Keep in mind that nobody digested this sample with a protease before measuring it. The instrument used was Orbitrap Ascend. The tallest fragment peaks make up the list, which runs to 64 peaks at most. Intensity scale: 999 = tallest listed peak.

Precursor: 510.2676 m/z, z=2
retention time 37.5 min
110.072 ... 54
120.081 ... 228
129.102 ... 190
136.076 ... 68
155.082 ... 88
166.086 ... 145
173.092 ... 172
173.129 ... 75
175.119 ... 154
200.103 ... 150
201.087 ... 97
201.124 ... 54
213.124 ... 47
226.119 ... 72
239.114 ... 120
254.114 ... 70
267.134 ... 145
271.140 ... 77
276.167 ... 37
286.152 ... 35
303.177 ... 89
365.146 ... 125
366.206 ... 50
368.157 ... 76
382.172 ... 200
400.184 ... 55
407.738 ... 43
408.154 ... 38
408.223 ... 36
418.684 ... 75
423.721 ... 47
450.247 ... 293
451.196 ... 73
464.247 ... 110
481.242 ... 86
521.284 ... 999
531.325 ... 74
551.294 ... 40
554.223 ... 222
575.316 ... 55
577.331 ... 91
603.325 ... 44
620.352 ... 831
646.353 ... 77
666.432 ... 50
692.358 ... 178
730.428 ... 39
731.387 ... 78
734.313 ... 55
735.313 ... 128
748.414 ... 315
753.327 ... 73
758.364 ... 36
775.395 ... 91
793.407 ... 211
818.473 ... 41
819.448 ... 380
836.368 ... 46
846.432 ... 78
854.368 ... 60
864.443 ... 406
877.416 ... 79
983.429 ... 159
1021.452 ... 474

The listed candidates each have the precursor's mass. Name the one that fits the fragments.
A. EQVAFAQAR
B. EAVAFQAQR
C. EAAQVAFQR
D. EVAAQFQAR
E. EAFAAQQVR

Answer: C

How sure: 99%
What each peak is: 120.081 (imm. F), 173.092 (a2+), 175.119 (y1+), 200.103 (AQ internal), 201.087 (b2+), 254.114 (b3-H2O+), 271.140 (AAQ internal), 286.152 (y2-NH3+), 303.177 (y2+), 382.172 (b4-H2O+), 400.184 (b4+), 450.247 (y3+), 481.242 (b5-H2O+), 521.284 (y4+), 603.325 (y5-NH3+), 620.352 (y5+), 731.387 (y6-NH3+), 748.414 (y6+), 819.448 (y7+)